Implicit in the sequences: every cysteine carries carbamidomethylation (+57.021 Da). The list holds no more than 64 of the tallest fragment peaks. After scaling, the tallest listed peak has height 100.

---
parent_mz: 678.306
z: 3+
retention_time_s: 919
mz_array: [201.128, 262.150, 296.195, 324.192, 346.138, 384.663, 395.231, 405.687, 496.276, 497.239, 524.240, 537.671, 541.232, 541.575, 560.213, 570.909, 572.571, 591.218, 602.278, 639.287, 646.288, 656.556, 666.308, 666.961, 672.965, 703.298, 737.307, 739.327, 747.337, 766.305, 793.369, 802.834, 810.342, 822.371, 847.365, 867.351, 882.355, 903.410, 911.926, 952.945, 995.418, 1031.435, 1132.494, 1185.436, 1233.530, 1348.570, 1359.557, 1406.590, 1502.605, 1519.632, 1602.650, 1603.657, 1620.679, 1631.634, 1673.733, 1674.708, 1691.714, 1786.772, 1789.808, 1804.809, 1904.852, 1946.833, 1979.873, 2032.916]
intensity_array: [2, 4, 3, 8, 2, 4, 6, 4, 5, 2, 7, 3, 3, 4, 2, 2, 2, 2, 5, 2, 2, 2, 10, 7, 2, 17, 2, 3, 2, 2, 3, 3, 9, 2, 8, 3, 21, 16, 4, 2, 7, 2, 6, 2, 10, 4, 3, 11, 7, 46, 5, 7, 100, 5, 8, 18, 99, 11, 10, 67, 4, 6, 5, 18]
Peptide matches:
#1 EVLATNGDTHLGGEDFDSR, probability 0.99
Molecular formula: C84H129N25O34
Bond coverage: 11 of 18
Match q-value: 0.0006
Observed mass: 2031.896 Da
Order not fixed by the main ion series: E1-V2, D8-T9, H10-L11, E14-D15, F16-D17, S18-R19
Fragment assignments: y2 (262.150) | y4 (524.240) | y6^2 (384.663) | y8 (882.355) | y10 (1132.494) | y12 (1348.570) | y13^2 (703.298) | y14 (1519.632) | y15 (1620.679) | y16 (1691.714) | y17 (1804.809) | y14-17 (1502.605) | y15-17 (1603.657) | b3-18 (324.192) | b4-18 (395.231) | b5-18 (496.276) | parent (2032.916)

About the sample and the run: The protease here was trypsin. Acquisition instrument: timsTOF Pro.